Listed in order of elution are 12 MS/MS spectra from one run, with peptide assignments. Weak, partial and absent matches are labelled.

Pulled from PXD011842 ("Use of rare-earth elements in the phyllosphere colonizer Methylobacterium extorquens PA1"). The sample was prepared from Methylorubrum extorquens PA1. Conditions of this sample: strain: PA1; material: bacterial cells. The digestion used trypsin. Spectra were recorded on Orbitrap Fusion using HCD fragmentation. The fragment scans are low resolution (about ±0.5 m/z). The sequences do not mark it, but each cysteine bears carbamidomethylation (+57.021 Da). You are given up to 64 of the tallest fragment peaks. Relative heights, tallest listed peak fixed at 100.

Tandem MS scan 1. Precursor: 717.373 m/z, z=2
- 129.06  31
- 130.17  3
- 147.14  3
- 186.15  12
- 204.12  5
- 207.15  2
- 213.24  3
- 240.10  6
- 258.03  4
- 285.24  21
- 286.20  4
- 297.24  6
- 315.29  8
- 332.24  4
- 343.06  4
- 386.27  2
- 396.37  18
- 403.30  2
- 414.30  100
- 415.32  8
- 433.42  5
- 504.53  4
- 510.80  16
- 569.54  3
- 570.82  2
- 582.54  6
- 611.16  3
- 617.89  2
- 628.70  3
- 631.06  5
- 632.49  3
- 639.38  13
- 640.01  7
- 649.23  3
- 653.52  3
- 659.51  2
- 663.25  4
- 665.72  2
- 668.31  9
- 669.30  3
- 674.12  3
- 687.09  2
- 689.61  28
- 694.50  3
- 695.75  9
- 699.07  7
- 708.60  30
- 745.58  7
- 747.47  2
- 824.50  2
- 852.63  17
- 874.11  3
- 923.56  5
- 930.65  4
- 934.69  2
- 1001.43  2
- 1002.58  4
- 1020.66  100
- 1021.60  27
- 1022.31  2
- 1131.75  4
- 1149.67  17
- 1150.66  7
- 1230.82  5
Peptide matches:
- VGKEPAYGGAATQGK	99%
Mods: none | Matched intensity: 81% | Backbone bonds with an ion: 13 of 14 | Organism: Methylorubrum extorquens | Measured neutral mass: 1432.731 Da | Stretches of unproven order: G9-A10
Peak annotations:
a2+	129.06
y1+	147.14
y2-H2O+	186.15
y2+	204.12
b3+	285.24
y3-NH3+	315.29
y3+	332.24
a4+	386.27
b4-H2O+	396.37
b4+	414.30
y4+	433.42
y5+	504.53
y11++	510.80
b6+	582.54
y7+	632.49
y13++	639.38
y14++	668.31
y8+	689.61
precursor-H2O++	708.60
b7+	745.58
y9+	852.63
y10+	923.56
b10+	930.65
y11-H2O+	1002.58
y11+	1020.66
y11+ isotope	1021.60
y12-H2O+	1131.75
y12+	1149.67
y12+ isotope	1150.66
b13+	1230.82

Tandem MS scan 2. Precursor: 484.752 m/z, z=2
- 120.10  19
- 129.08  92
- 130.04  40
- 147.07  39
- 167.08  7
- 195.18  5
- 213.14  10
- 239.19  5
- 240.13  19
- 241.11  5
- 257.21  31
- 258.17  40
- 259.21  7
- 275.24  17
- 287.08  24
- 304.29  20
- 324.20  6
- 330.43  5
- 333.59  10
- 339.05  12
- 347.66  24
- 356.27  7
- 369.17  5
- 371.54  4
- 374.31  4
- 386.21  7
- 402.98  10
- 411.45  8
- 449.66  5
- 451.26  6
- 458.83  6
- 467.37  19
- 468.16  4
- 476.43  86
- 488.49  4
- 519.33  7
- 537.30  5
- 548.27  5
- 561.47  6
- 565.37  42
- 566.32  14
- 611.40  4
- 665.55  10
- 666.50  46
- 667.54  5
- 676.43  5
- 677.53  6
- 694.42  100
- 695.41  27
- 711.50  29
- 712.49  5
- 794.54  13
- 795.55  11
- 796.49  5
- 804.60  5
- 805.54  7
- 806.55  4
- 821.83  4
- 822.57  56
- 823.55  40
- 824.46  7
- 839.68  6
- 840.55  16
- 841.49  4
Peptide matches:
- FRFNEQK	99%
Mods: none | Matched intensity: 47% | Backbone bonds with an ion: 5 of 6 | Organism: Methylorubrum extorquens | Measured neutral mass: 967.489 Da | Stretches of unproven order: F1-R2
Peak annotations:
y1-H2O+	129.08
y1+	147.07
y2-H2O+	257.21
y2+	275.24
b2-NH3+	287.08
b2+	304.29
y5++	333.59
y3-H2O+	386.21
b3+	451.26
b4-NH3+	548.27
b4+	565.37
b4+ isotope	566.32
y5+	665.55
b5-H2O+	676.43
b5+	694.42
b5+ isotope	695.41
b6-NH3+	805.54
b6-NH3+ isotope	806.55
b6+	822.57

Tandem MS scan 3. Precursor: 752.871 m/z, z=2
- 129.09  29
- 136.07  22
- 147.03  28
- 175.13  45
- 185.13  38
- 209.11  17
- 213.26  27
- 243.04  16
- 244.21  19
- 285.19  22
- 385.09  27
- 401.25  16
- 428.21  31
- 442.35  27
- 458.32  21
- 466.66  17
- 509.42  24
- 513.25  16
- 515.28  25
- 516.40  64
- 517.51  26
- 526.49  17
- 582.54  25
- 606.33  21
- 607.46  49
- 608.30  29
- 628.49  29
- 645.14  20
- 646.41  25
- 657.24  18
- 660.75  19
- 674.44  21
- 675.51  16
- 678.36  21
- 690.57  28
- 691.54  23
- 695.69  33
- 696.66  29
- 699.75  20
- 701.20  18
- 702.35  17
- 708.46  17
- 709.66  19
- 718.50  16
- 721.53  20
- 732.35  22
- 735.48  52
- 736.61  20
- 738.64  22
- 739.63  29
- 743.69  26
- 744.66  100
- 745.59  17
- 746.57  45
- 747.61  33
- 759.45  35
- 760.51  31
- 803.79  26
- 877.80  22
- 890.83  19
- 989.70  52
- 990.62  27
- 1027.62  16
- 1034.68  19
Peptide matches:
- RLMVMDQDGANVR	90%
Mods: none | Matched intensity: 21% | Backbone bonds with an ion: 4 of 12 | Organism: Methylorubrum extorquens | Measured neutral mass: 1503.727 Da | Stretches of unproven order: R1-M3, V4-D6, Q7-D8, G9-V12
Peak annotations:
a1+	129.09
y1+	175.13
b3+	401.25
y4-NH3+	442.35
y5+	516.40
y5+ isotope	517.51
b6+	746.57
y7+	759.45
b8+	989.70
b8+ isotope	990.62

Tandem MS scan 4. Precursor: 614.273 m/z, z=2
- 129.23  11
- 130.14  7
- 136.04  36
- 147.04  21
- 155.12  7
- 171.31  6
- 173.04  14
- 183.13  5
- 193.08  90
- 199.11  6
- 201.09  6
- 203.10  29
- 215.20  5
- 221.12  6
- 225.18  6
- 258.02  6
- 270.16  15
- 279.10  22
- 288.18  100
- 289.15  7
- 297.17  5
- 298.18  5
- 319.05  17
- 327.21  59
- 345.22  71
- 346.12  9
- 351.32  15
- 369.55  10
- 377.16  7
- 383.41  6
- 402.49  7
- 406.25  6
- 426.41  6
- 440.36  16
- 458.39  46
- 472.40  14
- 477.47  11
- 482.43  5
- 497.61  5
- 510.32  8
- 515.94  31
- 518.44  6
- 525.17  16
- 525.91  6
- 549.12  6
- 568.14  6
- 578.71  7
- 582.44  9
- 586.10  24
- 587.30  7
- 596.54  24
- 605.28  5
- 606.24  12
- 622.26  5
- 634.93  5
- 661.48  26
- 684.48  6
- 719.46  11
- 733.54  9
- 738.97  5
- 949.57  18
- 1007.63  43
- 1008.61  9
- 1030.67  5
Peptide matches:
- MM(ox)TEIEAMQK	70%
- M(ox)MTEIEAMQK	20%
Too few site-determining ions to place the modification firmly.
Organism: Methylorubrum extorquens | Measured neutral mass: 1226.531 Da
Peak annotations, assuming the first:
y1-H2O+	129.23
y1+	147.04
b2+	279.10
y6-H2O++	351.32
y3+	406.25
y4+	477.47
y5+	606.24
b5+	622.26
y6+	719.46
y8+	949.57

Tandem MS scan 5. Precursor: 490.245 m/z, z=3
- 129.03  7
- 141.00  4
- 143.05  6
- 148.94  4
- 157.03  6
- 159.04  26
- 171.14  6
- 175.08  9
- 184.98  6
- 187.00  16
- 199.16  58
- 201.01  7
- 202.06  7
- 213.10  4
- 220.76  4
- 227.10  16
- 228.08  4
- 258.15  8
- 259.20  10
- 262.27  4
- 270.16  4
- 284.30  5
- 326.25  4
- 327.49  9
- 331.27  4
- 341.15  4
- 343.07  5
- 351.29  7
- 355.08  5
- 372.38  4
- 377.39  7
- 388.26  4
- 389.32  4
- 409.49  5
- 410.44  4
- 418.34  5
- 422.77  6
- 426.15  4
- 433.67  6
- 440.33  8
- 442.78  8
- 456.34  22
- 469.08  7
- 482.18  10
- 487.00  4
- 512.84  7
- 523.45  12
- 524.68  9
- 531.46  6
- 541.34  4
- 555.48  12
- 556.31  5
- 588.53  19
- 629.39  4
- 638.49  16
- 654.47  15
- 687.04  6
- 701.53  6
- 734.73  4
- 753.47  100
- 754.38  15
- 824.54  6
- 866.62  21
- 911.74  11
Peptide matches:
- DANSGISAVVDAHGR	99%
Mods: none | Matched intensity: 42% | Backbone bonds with an ion: 10 of 14 | Measured neutral mass: 1467.713 Da | Stretches of unproven order: D1-A2, N3-S4, A12-G14
Peak annotations:
a2+	159.04
y1+	175.08
b2+	187.00
y3-H2O+	351.29
y7++	377.39
b4+	388.26
y4+	440.33
y9++	456.34
y10++	512.84
y5+	555.48
y5+ isotope	556.31
y6+	654.47
y7+	753.47
y7+ isotope	754.38
y8+	824.54
y9+	911.74

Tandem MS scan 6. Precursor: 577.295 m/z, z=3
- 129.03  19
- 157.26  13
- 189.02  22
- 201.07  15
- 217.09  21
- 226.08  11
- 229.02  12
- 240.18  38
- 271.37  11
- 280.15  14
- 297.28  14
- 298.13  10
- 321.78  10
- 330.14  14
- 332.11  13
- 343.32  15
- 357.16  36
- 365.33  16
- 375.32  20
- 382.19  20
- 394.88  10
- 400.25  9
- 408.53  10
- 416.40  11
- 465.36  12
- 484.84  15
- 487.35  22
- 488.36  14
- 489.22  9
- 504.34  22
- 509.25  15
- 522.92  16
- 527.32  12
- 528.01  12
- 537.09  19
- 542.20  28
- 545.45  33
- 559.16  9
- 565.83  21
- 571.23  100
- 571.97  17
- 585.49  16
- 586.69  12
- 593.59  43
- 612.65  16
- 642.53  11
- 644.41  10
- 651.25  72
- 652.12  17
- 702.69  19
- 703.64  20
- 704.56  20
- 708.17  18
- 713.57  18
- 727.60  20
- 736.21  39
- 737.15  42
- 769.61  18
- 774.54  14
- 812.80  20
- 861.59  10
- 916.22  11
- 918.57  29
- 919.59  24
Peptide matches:
- TDLSQPAVGSAQAESIR	99%
Mods: none | Matched intensity: 19% | Backbone bonds with an ion: 10 of 16 | Measured neutral mass: 1728.863 Da | Stretches of unproven order: T1-D2, S4-Q5, A7-V8, Q12-A13, S15-R17
Peak annotations:
b2+	217.09
b3+	330.14
y3+	375.32
y4-NH3+	487.35
y4+	504.34
b5-H2O+	527.32
y12++	593.59
b6+	642.53
y6+	703.64
y7+	774.54
y8+	861.59
y9+	918.57

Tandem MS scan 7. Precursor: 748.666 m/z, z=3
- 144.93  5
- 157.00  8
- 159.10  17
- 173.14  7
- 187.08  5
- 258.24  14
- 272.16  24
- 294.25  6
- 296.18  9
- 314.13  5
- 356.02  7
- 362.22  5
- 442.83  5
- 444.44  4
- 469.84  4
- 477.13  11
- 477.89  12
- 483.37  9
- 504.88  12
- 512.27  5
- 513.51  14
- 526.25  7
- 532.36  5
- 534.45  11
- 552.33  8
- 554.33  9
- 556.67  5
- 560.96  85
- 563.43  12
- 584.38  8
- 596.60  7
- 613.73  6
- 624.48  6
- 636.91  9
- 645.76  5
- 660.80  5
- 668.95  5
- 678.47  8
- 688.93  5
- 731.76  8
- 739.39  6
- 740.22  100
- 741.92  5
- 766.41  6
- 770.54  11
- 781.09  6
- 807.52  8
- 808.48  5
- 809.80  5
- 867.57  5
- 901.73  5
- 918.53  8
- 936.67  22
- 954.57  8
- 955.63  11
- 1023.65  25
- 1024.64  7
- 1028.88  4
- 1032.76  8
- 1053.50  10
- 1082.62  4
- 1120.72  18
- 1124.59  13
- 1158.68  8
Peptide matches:
- AWLCHNGDVAPSEEDYQPR	99%
Mods: only the fixed ones | Matched intensity: 44% | Backbone bonds with an ion: 10 of 18 | Measured neutral mass: 2242.976 Da | Stretches of unproven order: A1-W2, L3-D8, Y16-Q17, P18-R19
Peak annotations:
imm(W)	159.10
b2+	258.24
y2+	272.16
b8++	477.89
y9++	560.96
y4+	563.43
y10++	596.60
y11-H2O++	636.91
y5+	678.47
y6+	807.52
y6+ isotope	808.48
y7-H2O+	918.53
y7+	936.67
b8+	954.57
y8+	1023.65
y8+ isotope	1024.64
b9+	1053.50
y9+	1120.72
b10+	1124.59

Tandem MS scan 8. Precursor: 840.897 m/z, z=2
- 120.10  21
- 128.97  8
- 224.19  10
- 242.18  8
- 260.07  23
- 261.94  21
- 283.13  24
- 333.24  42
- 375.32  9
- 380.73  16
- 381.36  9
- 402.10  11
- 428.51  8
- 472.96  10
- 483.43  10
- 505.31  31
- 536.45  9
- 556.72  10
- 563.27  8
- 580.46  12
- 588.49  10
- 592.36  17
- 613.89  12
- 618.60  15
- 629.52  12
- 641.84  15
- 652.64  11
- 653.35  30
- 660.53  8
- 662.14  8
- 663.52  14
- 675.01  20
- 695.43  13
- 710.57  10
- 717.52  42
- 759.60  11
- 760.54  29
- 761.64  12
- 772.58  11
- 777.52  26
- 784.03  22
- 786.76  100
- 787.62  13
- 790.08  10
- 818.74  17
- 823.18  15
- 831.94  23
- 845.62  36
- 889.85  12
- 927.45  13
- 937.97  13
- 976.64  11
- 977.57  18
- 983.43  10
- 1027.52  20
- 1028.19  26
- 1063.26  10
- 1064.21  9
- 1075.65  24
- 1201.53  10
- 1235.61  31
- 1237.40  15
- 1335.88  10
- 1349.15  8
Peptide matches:
- GGFAICVMKPDGSGER	99%
Mods: only the fixed ones | Matched intensity: 31% | Backbone bonds with an ion: 9 of 15 | Organism: Methylorubrum extorquens | Measured neutral mass: 1679.779 Da | Stretches of unproven order: P10-D11, G12-R16
Peak annotations:
imm(F)	120.10
b4+	333.24
b5-H2O+	428.51
y5+	505.31
y11++	618.60
y12++	675.01
y13++	710.57
y7+	717.52
y14++	784.03
precursor-H2O++	831.94
y8+	845.62
y9+	976.64
y10+	1075.65
y11+	1235.61

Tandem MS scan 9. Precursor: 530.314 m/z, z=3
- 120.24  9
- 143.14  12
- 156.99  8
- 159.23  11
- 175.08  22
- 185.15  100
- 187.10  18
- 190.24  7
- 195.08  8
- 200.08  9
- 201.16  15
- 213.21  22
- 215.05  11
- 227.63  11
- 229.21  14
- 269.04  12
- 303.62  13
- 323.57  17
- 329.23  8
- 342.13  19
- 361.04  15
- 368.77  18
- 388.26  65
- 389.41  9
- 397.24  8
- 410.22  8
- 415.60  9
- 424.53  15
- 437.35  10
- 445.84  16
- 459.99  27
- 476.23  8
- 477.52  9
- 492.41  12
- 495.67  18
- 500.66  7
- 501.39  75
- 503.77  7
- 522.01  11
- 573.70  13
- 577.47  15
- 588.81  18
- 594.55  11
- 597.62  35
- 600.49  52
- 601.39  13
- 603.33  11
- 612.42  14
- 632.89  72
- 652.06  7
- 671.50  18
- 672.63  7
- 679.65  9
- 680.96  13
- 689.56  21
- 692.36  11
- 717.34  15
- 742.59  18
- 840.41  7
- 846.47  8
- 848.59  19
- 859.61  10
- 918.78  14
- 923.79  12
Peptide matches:
- IHLLQGGQAAVIGGVR	99%
Mods: none | Matched intensity: 31% | Backbone bonds with an ion: 7 of 15 | Measured neutral mass: 1587.920 Da | Stretches of unproven order: I1-L4, Q5-Q8, G13-V15
Peak annotations:
y1+	175.08
y4+	388.26
y4+ isotope	389.41
b8++	424.53
b9++	459.99
b4+	477.52
b10++	495.67
y5+	501.39
a5+	577.47
y6+	600.49
y7+	671.50
y7+ isotope	672.63
y8+	742.59

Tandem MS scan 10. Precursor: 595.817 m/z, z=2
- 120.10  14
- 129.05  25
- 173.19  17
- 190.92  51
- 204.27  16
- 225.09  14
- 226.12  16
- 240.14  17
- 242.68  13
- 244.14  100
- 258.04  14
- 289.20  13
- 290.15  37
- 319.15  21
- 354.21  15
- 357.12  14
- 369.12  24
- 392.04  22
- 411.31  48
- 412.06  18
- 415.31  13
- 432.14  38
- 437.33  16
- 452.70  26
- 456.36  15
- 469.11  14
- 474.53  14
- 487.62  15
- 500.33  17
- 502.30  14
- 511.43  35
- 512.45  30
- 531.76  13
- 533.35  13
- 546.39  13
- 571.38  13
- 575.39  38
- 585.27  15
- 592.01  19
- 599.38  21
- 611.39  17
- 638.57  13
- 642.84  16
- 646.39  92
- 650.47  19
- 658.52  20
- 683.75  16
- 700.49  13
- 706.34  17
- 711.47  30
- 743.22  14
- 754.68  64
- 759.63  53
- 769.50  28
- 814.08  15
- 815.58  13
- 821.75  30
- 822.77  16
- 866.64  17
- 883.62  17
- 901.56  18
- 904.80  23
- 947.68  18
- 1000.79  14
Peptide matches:
- GFNLIATANNR	99%
Mods: none | Matched intensity: 23% | Backbone bonds with an ion: 6 of 10 | Measured neutral mass: 1189.619 Da | Stretches of unproven order: G1-N3, A8-N9, N10-R11
Peak annotations:
imm(F)	120.10
y2+	289.20
b3+	319.15
b4-NH3+	415.31
b4+	432.14
y4-H2O+	456.36
y4+	474.53
y5+	575.39
b6-NH3+	599.38
y6+	646.39
b7-NH3+	700.49
y7+	759.63

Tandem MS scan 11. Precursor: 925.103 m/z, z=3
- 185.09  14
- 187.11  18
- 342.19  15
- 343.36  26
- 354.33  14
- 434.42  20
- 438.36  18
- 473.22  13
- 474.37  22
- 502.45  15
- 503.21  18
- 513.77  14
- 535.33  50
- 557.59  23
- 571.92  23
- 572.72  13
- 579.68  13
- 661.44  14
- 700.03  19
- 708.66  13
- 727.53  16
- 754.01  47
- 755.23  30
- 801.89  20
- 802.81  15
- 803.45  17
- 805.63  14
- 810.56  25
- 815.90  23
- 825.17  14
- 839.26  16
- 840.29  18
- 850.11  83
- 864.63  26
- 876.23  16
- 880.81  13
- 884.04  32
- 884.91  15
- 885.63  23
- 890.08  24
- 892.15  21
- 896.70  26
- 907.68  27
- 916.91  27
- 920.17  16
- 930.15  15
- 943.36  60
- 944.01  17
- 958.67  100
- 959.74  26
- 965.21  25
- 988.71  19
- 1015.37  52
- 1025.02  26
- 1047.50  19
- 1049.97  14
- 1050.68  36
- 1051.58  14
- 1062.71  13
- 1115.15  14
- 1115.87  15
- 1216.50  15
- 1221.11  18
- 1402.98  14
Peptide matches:
- VDQAMEALGCPSDEQPVATLSGGERR	90%
Mods: only the fixed ones | Matched intensity: 29% | Backbone bonds with an ion: 11 of 25 | Organism: Methylorubrum extorquens | Measured neutral mass: 2772.287 Da | Stretches of unproven order: V1-Q3, A4-M5, S12-Q15, P16-A18, T19-L20, S21-R26
Peak annotations:
a2+	187.11
y8++	438.36
y11++	571.92
y6+	661.44
y15++	801.89
y16++	850.11
y17++	930.15
y18++	958.67
y19++	1015.37
a10+	1047.50
y20++	1050.68
y21++	1115.15
y23++	1216.50

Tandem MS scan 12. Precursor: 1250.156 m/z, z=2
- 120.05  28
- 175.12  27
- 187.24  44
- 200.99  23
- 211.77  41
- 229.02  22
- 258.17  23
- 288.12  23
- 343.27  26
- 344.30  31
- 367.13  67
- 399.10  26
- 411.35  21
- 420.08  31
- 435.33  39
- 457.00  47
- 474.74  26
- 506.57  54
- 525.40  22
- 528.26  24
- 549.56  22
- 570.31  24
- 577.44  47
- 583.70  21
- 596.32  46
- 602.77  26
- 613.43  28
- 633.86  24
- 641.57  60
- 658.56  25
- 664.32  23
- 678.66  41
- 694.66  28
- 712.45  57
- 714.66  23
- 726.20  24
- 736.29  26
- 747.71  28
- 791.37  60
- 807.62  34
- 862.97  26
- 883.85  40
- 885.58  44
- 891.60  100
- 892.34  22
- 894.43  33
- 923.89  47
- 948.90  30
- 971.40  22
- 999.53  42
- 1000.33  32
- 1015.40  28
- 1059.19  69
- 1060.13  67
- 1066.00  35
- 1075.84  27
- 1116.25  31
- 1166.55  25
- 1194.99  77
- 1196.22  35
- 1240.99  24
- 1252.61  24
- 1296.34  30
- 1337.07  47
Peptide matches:
- AALAEGGAAPTVMNAANEIAVAAFIR	90%
Mods: none | Matched intensity: 16% | Backbone bonds with an ion: 7 of 25 | Organism: Methylorubrum extorquens | Measured neutral mass: 2498.297 Da | Stretches of unproven order: A1-G7, P10-I19, A20-V21, F24-I25
Peak annotations:
imm(F)	120.05
y1+	175.12
y3+	435.33
y4+	506.57
b7+	570.31
y5+	577.44
a8+	613.43
y6-H2O+	658.56
b9+	712.45
y7+	747.71